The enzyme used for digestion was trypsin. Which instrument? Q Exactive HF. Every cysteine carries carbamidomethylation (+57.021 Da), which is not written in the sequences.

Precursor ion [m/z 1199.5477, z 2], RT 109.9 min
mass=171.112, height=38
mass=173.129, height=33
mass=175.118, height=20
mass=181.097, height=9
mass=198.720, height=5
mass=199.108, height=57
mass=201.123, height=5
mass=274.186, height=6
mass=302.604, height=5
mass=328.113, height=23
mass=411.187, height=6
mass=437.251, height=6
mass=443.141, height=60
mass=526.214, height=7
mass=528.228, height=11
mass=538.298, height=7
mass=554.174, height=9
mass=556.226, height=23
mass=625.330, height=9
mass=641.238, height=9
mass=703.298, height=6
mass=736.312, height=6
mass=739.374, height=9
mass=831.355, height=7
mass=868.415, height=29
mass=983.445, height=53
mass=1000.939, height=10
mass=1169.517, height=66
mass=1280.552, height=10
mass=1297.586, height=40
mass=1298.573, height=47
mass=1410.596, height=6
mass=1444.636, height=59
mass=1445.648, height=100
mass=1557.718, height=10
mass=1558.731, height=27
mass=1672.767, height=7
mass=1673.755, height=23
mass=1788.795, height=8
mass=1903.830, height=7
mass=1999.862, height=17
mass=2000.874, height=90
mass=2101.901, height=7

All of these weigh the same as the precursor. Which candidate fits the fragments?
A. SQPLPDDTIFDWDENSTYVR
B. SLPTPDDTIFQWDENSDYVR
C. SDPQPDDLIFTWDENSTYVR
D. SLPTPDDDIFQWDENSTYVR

Choice D, SLPTPDDDIFQWDENSTYVR.

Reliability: almost certain, 99%
Peak identities:
* 175.118 = y1
* 274.186 = y2
* 437.251 = y3
* 538.298 = y4
* 625.330 = y5
* 739.374 = y6
* 868.415 = y7
* 983.445 = y8
* 1169.517 = y9
* 1297.586 = y10
* 1444.636 = y11
* 1557.718 = y12
* 1672.767 = y13
* 1999.862 = y16
* 201.123 = b2
* 1280.552 = y10-NH3
* 173.129 = a2
* 328.113 = internal PDD
* 411.187 = internal PTPD
* 443.141 = internal PDDD
* 526.214 = internal PTPDD
* 556.226 = internal PDDDI
* 641.238 = internal PTPDDD
* 1445.648 = y11 M+1